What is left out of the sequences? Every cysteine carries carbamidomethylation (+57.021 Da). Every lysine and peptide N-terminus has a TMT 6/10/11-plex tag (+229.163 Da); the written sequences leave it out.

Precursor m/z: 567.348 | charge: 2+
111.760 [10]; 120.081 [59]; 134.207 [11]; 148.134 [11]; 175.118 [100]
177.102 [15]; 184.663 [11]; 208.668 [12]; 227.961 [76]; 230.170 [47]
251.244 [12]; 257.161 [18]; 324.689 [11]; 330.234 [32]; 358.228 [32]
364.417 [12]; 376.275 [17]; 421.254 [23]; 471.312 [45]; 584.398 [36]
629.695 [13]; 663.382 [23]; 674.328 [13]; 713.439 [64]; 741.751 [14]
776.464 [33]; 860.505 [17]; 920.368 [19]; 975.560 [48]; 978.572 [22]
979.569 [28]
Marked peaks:
- y1 +R, 175.118
- y3 +FV, 421.254
- y5 +IE, 663.382
- y6 +I, 776.464
- b1 +Q, 358.228
- b2 +I, 471.312
- b3 +I, 584.398
- b4 +E, 713.439
- b5 +F, 860.505
- y2-NH3, 257.161
- a1, 330.234
- Imm-F, 120.081
- intact tag, 230.170
Peptide: QIIEFVR (confidence 0.99)
Modifications: only the fixed ones
Calculated monoisotopic mass: 1132.6807 Da
Share of listed intensity explained: 60%
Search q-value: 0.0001

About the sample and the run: Sample: Drosophila melanogaster. Sample details: material: embryos; time: 18-24 h after egg laying; extract: anti-HA immunoprecipitation; mixed conditions: BRWD3-HA IP and Oregon-R control IP, 3 replicates each. Protein cleavage by trypsin. The fragmentation method was HCD, and the measurements were made on Orbitrap Fusion.